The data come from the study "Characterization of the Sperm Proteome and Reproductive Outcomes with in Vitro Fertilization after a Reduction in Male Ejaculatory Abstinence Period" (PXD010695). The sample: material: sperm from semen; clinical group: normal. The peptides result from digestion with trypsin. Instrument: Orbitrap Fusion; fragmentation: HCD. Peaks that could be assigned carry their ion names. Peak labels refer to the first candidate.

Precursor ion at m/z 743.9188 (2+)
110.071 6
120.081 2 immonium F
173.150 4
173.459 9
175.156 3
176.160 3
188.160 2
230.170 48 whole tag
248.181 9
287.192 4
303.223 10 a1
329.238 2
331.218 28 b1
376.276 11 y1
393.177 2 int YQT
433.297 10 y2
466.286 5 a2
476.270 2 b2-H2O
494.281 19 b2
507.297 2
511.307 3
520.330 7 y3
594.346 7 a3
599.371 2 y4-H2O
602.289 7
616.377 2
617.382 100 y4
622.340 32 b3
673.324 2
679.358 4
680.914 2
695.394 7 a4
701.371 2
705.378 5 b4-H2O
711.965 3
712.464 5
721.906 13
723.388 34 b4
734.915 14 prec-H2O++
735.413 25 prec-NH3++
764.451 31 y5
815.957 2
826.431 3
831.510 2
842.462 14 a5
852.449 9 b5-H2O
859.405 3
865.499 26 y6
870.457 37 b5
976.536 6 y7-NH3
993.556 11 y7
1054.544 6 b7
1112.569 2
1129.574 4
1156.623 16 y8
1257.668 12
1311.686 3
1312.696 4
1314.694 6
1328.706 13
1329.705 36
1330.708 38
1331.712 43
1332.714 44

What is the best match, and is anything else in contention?
[+229.1629]-TYQTFPSGK[+229.1629] [99%]